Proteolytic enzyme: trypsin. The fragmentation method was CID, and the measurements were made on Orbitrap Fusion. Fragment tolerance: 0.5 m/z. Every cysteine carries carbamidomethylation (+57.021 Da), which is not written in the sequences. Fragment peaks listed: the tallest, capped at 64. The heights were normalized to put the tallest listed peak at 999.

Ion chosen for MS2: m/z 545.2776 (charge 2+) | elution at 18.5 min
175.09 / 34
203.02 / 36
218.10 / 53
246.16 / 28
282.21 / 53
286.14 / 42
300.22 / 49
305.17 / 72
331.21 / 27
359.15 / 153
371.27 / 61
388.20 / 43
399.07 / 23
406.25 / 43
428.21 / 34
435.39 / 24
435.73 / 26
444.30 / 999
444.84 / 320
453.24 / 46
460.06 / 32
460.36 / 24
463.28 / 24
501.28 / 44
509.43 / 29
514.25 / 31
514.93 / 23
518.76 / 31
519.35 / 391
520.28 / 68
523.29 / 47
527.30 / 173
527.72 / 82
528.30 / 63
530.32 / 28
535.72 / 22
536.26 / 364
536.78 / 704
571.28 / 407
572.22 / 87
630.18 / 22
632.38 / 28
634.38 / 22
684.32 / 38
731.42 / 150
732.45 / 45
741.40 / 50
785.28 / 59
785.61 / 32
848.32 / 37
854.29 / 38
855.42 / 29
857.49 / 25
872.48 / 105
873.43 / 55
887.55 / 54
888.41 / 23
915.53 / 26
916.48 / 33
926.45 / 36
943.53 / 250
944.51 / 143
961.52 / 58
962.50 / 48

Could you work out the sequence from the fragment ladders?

Precursor m/z = 545.2776, charge = 2+, neutral mass = 1088.541 Da.

The y series is read from the C-terminus and starts from water plus a proton (19.018):
y2 218.10: +199.08 = possibly A + K/Q
y3 305.17: +87.07 = S
y4 406.25: +101.08 = T
y5 519.35: +113.10 = L/I
y6 634.38: +115.03 = D
y7 731.42: +97.04 = P
y8 887.55: +156.13 = R
Difference between MH+ and the last y ion: 202.00 = possibly A + M, or D + S, or T + T

b series, reading in from the N-terminus, initial value a proton (1.007):
b2 203.02: +202.01 = possibly A + M, or D + S, or T + T
b3 359.15: +156.13 = R
b5 571.28: +212.13 = possibly D + P, or L/I + V
b6 684.32: +113.04 = L/I
b8 872.48: +188.16 = possibly G + M, or S + T
b9 943.53: +71.05 = A
Remainder from the last b ion to MH+ minus water: 128.01 = K/Q

The steps fix (202.01 Da)RPDLTSA(K/Q), where a mass stands for residues that they leave open. L = Leu or Ile.

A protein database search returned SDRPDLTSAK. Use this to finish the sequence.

202.01: SD, 202.059 by calculation
Total: 1088.546 Da calculated, 1088.541 Da from the precursor.

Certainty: confident
Fragment matches:
* 175.09 = a2
* 203.02 = b2
* 218.10 = y2
* 305.17 = y3
* 331.21 = a3
* 359.15 = b3
* 406.25 = y4
* 428.21 = a4
* 444.30 = y8^2+
* 519.35 = y5
* 520.28 = y5 iso1
* 536.26 = precursor-H2O^2+
* 571.28 = b5
* 572.22 = b5 iso1
* 634.38 = y6
* 684.32 = b6
* 731.42 = y7
* 732.45 = y7 iso1
* 872.48 = b8
* 873.43 = b8 iso1
* 887.55 = y8
* 888.41 = y8 iso1
* 915.53 = a9
* 926.45 = b9-NH3
* 943.53 = b9
* 944.51 = b9 iso1